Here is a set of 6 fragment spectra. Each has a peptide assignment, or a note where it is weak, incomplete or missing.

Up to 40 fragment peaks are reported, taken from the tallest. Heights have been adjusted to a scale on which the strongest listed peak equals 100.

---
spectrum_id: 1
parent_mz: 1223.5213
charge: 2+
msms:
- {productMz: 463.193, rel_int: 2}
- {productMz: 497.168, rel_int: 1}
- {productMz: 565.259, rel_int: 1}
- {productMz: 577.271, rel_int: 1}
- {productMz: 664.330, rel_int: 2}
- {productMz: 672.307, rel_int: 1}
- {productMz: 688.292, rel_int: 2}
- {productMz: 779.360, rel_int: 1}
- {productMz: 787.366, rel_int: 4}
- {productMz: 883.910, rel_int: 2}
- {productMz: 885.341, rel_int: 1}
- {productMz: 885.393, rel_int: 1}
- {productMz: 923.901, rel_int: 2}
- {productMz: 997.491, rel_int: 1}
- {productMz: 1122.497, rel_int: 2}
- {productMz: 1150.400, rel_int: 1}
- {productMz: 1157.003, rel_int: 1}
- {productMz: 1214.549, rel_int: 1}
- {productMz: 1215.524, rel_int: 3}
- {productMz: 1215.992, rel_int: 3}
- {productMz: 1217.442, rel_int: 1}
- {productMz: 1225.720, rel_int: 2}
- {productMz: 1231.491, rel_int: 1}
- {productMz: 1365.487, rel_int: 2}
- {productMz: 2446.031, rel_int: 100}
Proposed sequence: [Gln->pyro-Glu]-QHVDPQVTGGNDNYC[Carbamidomethyl]NVMMQR (90%)
Fragment assignments: b4 at 463.19; y4 at 565.26; y5 at 664.33; b6 at 688.29; b7 at 787.37; y9 at 1215.52; precursor at 2446.03

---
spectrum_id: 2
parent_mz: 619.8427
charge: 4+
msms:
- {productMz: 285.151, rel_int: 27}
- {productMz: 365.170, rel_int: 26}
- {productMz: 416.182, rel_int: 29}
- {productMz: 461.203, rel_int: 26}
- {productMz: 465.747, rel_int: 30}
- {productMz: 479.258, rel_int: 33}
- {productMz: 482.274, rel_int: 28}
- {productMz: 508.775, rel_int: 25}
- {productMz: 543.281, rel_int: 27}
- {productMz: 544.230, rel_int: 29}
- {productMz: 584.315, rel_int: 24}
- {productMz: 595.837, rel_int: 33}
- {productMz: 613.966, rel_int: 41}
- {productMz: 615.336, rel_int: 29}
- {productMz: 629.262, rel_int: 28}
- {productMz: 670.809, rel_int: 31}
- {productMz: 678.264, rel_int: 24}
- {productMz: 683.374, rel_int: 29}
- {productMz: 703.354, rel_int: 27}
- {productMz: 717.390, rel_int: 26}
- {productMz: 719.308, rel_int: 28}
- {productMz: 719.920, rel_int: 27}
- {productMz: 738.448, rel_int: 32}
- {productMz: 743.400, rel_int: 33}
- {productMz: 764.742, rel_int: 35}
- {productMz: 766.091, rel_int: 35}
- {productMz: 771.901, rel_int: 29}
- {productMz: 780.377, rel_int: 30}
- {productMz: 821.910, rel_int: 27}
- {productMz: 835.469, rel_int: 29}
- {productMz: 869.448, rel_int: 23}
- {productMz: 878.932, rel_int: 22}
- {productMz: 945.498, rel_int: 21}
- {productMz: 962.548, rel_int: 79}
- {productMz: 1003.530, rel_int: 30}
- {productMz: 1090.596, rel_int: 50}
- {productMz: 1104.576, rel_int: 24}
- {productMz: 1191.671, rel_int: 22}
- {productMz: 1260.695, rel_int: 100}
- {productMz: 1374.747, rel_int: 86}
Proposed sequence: ALFVDKDTIVNAVGASHDIHLLK (90%)
Fragment assignments: internal-DIHL at 479.26; y9-NH3^2 at 508.78; precursor-H2O^4 at 615.34; y6 at 738.45; y21^3 at 764.74; y16-H2O^2 at 835.47; y8-NH3 at 945.50; y8 at 962.55; b9 at 1003.53; y10 at 1090.60; y12 at 1260.70; y13 at 1374.75

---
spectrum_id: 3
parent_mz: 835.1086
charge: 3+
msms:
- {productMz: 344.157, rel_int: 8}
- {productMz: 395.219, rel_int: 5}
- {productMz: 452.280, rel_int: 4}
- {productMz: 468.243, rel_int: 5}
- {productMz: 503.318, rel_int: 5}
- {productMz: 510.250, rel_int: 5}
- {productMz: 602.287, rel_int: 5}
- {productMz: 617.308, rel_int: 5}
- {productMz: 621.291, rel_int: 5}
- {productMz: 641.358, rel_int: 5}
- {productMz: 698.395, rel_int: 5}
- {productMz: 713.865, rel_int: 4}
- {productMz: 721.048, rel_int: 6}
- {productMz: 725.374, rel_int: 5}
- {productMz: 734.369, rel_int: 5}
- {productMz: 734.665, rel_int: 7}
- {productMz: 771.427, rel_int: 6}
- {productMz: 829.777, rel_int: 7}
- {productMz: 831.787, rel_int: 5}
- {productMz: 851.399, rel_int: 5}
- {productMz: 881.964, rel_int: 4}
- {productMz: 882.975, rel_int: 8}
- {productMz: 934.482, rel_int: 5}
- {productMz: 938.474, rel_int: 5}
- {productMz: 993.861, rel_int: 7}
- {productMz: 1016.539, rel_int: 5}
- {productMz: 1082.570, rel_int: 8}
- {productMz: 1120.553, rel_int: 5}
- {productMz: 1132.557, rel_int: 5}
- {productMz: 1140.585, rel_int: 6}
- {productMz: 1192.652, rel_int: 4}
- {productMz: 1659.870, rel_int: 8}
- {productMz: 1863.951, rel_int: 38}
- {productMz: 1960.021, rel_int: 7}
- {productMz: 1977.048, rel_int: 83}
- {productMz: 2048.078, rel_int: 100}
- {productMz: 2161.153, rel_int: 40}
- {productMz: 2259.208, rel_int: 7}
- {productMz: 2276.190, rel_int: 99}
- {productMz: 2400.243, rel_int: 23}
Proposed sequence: NLDLALTEFELINKEEELLEK (90%)
Fragment assignments: b5-NH3 at 510.25; y14^2 at 881.96; y15 at 1863.95; y16-NH3 at 1960.02; y16 at 1977.05; y17 at 2048.08; y18 at 2161.15; y19-NH3 at 2259.21; y19 at 2276.19

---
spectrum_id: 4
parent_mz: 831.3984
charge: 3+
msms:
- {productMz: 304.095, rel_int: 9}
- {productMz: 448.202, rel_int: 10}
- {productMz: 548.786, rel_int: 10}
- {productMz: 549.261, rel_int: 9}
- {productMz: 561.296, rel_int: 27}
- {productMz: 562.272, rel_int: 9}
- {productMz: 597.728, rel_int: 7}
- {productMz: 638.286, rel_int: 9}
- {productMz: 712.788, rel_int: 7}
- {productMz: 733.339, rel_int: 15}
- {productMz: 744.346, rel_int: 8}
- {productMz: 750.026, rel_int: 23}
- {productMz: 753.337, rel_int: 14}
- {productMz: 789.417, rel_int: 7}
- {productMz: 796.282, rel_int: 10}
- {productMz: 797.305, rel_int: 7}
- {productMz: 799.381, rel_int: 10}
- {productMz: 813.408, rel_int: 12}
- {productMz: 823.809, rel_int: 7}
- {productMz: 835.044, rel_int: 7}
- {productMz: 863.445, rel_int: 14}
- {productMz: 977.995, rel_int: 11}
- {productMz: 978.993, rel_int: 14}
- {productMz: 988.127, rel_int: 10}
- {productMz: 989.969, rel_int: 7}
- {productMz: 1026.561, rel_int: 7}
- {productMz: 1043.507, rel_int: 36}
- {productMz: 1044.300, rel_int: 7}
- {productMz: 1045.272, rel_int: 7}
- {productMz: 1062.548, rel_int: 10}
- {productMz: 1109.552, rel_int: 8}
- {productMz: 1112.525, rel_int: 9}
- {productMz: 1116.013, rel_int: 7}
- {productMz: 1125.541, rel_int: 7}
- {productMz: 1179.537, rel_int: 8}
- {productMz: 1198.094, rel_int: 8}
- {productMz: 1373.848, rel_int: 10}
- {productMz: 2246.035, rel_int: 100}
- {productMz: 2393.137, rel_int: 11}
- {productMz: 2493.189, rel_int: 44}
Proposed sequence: VFC[Carbamidomethyl]MTEEELKEHLLGDSAIDR (90%)
Fragment assignments: y10^2 at 548.79; y5 at 561.30; y7 at 733.34; y14-H2O^2 at 789.42; y17^2 at 978.00; y18^2 at 1043.51; y19 at 2246.04; y20 at 2393.14

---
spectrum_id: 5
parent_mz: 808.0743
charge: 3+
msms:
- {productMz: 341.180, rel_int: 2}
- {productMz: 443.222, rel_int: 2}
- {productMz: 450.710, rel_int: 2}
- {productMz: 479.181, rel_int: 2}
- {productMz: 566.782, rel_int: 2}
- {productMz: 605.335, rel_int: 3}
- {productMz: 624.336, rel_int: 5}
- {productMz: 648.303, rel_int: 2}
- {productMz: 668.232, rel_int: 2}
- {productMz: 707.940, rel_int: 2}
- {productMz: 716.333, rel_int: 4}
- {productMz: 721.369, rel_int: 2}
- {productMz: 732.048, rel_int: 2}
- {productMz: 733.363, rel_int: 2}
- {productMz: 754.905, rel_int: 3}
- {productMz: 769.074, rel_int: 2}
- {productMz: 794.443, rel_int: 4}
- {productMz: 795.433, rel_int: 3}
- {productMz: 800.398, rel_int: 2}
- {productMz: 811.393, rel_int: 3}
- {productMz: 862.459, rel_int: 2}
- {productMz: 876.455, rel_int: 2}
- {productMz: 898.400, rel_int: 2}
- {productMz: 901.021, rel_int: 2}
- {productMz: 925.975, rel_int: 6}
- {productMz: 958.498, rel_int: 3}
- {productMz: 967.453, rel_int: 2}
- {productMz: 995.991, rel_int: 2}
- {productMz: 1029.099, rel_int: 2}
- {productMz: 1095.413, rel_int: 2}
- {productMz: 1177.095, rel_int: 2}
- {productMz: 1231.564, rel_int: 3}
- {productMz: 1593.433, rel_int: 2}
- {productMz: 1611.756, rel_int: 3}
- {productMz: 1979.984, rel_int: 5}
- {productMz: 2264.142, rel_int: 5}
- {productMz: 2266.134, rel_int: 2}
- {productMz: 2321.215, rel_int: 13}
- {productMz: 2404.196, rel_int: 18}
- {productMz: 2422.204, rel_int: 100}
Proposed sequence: ASGNLETKYKVC[Carbamidomethyl]NYGLTFTQK (90%)
Fragment assignments: b5 at 443.22; y5 at 624.34; y12-NH3^2 at 721.37; b13^2 at 733.36; y7 at 794.44; y13^2 at 811.39; y15^2 at 925.98; y10 at 1231.56; b14-NH3 at 1611.76; y16 at 1979.98; y19 at 2264.14; precursor at 2422.20

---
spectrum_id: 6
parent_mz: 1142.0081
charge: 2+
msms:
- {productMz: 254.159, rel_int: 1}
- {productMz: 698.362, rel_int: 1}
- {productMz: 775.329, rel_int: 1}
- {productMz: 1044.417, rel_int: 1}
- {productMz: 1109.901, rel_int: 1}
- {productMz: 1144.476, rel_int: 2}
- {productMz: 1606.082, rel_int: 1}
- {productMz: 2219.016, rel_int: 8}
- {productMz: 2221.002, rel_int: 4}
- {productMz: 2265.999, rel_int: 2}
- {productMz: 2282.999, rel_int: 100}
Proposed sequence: RPEEQC[Carbamidomethyl]QDNAELDFISGM[Oxidation]K (60%)
Fragment assignments: b2 at 254.16; y6 at 698.36; precursor at 2283.00

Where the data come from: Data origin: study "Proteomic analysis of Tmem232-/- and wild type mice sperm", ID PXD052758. Species sampled: Mus musculus. The study asks how loss of the transmembrane protein TMEM232 causes immotile, malformed sperm and male infertility in mice. Sperm from caudal epididymides of three Tmem232 knockout and three wild-type adult mice were compared by TMT-labelled quantitative proteomics. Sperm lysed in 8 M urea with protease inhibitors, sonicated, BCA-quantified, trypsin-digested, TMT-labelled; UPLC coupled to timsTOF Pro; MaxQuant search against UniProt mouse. The digest was prepared with trypsin. For these measurements the instrument was timsTOF Pro. The software merged each recognised isotope cluster into one peak at charge 1.